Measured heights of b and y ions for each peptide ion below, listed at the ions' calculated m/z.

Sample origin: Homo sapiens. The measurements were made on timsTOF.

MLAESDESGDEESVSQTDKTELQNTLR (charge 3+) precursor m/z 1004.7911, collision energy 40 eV
1) 245.132 59 "b2+"
2) 316.169 23 "b3+"
3) 445.212 77 "b4+"
4) 532.244 97 "b5+"
5) 647.271 50 "b6+"
6) 659.852 58 "y11++"
7) 767.397 92 "y13++"
8) 776.313 53 "b7+"
9) 860.447 59 "y15++"
10) 863.345 35 "b8+"
11) 924.969 59 "y16++"
12) 989.490 72 "y17++"
13) 1035.394 53 "b10+"
14) 1047.003 38 "y18++"
15) 1075.514 100 "y19++"
16) 1119.030 60 "y20++"
17) 1241.065 31 "y22++"
18) 1284.581 39 "y23++"
19) 1384.621 20 "y25++"

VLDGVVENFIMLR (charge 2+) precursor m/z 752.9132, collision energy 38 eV
1) 288.203 100 "y2+"
2) 385.208 59 "b4+"
3) 419.243 33 "y3+"
4) 484.277 45 "b5+"
5) 679.396 68 "y5+"
6) 712.388 31 "b7+"
7) 793.439 70 "y6+"
8) 922.482 36 "y7+"
9) 1021.550 8 "y8+"
10) 1177.640 43 "y10+"
11) 1292.667 36 "y11+"

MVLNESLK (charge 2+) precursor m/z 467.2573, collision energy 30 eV
1) 260.197 73 "y2+"
2) 347.229 55 "y3+"
3) 476.271 5 "y4+"
4) 590.314 37 "y5+"
5) 703.398 100 "y6+"
6) 802.467 87 "y7+"

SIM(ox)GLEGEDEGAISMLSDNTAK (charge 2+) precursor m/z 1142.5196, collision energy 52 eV
1) 348.159 64 "b3+"
2) 405.180 59 "b4+"
3) 433.241 40 "y4+"
4) 518.264 72 "b5+"
5) 635.299 48 "y6+"
6) 704.328 87 "b7+"
7) 748.384 28 "y7+"
8) 833.371 34 "b8+"
9) 879.424 100 "y8+"
10) 966.456 69 "y9+"
11) 1077.440 49 "b10+"
12) 1207.599 41 "y12+"
13) 1336.641 17 "y13+"
14) 1405.615 8 "b14+"

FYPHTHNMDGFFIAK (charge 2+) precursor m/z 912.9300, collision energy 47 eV
1) 331.234 42 "y3+"
2) 545.251 19 "b4+"
3) 682.392 70 "y6+"
4) 797.419 38 "y7+"
5) 928.460 100 "y8+"
6) 1042.503 34 "y9+"
7) 1179.562 42 "y10+"
8) 1280.609 9 "y11+"
9) 1347.557 41 "b11+"
10) 1494.626 58 "b12+"

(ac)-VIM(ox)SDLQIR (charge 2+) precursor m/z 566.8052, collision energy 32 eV
1) 402.206 47 "b3+"
2) 416.262 22 "y3+"
3) 644.373 62 "y5+"
4) 717.349 48 "b6+"
5) 731.405 100 "y6+"
6) 845.407 37 "b7+"
7) 878.440 46 "y7+"
8) 958.491 86 "b8+"

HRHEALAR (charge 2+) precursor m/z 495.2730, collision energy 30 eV
1) 294.167 100 "b2+"
2) 430.277 73 "y4+"
3) 559.320 59 "y5+"
4) 631.306 72 "b5+"
5) 696.379 87 "y6+"

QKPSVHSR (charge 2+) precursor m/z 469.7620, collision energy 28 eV
1) 399.210 24 "y3+"
2) 498.278 33 "y4+"
3) 540.314 31 "b5+"
4) 585.310 38 "y5+"
5) 682.363 100 "y6+"
6) 810.458 7 "y7+"

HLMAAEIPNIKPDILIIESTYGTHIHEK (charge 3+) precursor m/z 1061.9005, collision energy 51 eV
1) 251.150 60 "b2+"
2) 766.392 37 "b7+"
3) 821.426 100 "y7+"
4) 977.487 44 "b9+"
5) 984.490 88 "y8+"
6) 1006.566 47 "b18++"
7) 1172.569 47 "y10+"
8) 1218.666 31 "b11+"

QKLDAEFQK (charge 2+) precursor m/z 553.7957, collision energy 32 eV
1) 257.161 53 "b2+"
2) 422.240 50 "y3+"
3) 551.282 43 "y4+"
4) 622.320 64 "y5+"
5) 685.352 45 "b6+"
6) 737.346 100 "y6+"
7) 850.430 47 "y7+"

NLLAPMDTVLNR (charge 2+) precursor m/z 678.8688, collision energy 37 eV
1) 228.134 55 "b2+"
2) 341.218 100 "b3+"
3) 402.246 59 "y3+"
4) 412.255 25 "b4+"
5) 501.314 5 "y4+"
6) 509.308 4 "b5+"
7) 602.362 22 "y5+"
8) 717.389 11 "y6+"
9) 848.429 11 "y7+"
10) 945.482 69 "y8+"
11) 1016.519 37 "y9+"
12) 1129.603 36 "y10+"

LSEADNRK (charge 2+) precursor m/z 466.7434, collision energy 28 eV
1) 417.257 61 "y3+"
2) 532.284 65 "y4+"
3) 603.321 82 "y5+"
4) 732.363 100 "y6+"
5) 819.396 96 "y7+"